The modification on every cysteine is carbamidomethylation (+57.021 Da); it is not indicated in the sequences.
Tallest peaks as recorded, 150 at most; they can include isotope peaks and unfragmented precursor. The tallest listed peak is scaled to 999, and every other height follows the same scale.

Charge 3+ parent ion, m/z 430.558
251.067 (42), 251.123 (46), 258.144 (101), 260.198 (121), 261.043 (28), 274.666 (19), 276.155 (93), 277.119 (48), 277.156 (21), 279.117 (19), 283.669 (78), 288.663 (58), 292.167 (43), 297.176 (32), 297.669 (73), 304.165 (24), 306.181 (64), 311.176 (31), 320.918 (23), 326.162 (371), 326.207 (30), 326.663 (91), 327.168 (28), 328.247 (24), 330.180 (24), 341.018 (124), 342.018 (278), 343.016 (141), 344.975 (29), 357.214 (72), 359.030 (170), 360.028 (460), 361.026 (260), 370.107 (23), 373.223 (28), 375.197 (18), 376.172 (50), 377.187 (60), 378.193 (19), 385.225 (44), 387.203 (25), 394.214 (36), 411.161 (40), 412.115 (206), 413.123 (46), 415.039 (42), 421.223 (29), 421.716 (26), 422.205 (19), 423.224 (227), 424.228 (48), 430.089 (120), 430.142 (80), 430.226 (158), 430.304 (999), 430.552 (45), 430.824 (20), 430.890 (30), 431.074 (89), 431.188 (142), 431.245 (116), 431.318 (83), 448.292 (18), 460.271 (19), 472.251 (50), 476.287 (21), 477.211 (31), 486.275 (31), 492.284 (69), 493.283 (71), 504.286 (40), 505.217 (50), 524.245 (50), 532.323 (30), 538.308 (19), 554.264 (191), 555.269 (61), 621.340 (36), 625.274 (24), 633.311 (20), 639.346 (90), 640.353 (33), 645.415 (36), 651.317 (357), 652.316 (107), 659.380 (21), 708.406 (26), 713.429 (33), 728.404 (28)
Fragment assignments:
y2 +EK: 276.155
y3 +F: 423.224
y4 +M: 554.264
y5 +P: 651.317
y5²⁺: 326.162
b2 +YK: 292.167
b4 +VT: 492.284
b5 +F: 639.346
y2-H2O: 258.144
y5-H2O: 633.311
b3-H2O: 373.223
b5-H2O: 621.340
b5-H2O²⁺: 311.176
internal KVTF: 476.287
y2 isotope: 277.156
y5²⁺ isotope: 326.663
y5²⁺ 2nd isotope: 327.168
y3 isotope: 424.228
y4 isotope: 555.269
b5 isotope: 640.353
y5 isotope: 652.316
Call: YKVTFPMFEK
Assignment confidence: 0.99
Elemental formula: C63H92N12O15S | Theoretical neutral mass: 1288.6526 Da | Cleavages seen: 6 of 9 | Order taken from the database: Y1-K2, V3-T4, E9-K10
Probably co-isolated: SHADLAPYIDHTLLKPEAR (5+), giving y3 375.197, b4 411.161, y4 472.251, b5 524.245, y6 713.429

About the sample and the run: The analysed material came from Myxococcus xanthus. Experimental condition: material: cells; treatment: biotin 100 µM and cephalexin 35 µg/ml; time: 4 h; medium: 1% CTT liquid medium; extract: streptavidin enrichment of biotinylated proteins, on-bead tryptic digest. The protease used was trypsin. Instrument and fragmentation method: Orbitrap Exploris 480, HCD.